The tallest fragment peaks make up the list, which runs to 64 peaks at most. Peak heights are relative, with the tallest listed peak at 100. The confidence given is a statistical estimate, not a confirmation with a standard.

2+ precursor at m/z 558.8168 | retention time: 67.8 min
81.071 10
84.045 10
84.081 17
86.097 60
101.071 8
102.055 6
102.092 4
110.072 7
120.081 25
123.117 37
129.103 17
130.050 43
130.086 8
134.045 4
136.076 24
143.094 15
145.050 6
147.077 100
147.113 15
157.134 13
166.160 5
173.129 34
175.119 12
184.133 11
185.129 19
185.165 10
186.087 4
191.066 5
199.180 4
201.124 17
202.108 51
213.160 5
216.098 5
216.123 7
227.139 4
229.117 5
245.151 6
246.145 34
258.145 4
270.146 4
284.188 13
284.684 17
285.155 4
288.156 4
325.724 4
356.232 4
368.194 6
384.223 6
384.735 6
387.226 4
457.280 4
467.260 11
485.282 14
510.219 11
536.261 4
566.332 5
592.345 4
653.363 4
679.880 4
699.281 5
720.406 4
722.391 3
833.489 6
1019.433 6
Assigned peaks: 147.08 [y1 +Q] | 246.15 [y2 +V] | 201.12 [b2 +TV] | 258.15 [b3 +G] | 130.05 [y1-NH3] | 229.12 [y2-NH3] | 368.19 [b5-H2O] | 467.26 [b6-H2O] | 566.33 [b7-H2O] | 653.36 [b8-H2O] | 173.13 [a2] | 186.09 [int. GAG] | 270.15 [int. SSI-H2O] | 285.16 [int. VGAG] | 288.16 [int. SSI] | 387.23 [int. VSSI] | 84.05 [immonium Q-NH3] | 86.10 [immonium L/I] | 101.07 [immonium Q]
Top hit: TVGAGVVSSIVQ, 90%
Elemental formula: C48H85N13O17
Theoretical neutral mass: 1115.6186 Da
Precursor mass error: +0.4 ppm
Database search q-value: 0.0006
Source protein: Elongation factor Tu, chloroplastic (Tuf1, D8LDT2)
Precursor neutral mass: 1115.619 Da

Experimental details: The sample was obtained from Ectocarpus siliculosus. Sample conditions: strain: Ec32; material: histones from isolated nuclei; extract: acid-extracted histones, SDS-PAGE gel band, protease digest. The digestion used trypsin. Run on Q Exactive HF-X, fragmented with HCD.